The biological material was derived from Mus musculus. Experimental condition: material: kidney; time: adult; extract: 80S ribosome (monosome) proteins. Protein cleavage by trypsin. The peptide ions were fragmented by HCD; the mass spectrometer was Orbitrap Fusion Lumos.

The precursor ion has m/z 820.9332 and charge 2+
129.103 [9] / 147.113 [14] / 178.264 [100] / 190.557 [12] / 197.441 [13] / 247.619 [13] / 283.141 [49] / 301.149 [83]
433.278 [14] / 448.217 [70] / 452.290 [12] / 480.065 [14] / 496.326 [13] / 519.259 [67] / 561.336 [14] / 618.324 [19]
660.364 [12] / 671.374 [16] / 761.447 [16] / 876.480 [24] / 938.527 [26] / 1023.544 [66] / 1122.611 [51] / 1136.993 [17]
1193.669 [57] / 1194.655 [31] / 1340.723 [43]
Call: (+43.01)-GSIFAVFDSIQSAKK
Certainty: probable, 90%
Modifications: carbamylation on the N-terminus
Intensity explained: 68%
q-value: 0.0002
Observed mass: 1639.852 Da
Order taken from the database: G1-I3, S9-I10, S12-K14
Labelled peaks: 147.113 y_1+, 433.278 y_4+, 561.336 y_5+, 761.447 y_7+, 876.480 y_8+, 1023.544 y_9+, 1122.611 y_10+, 1193.669 y_11+, 1340.723 y_12+, 301.149 b_3+, 448.217 b_4+, 519.259 b_5+, 618.324 b_6+, 129.103 y_1-H2O+, 283.141 b_3-H2O+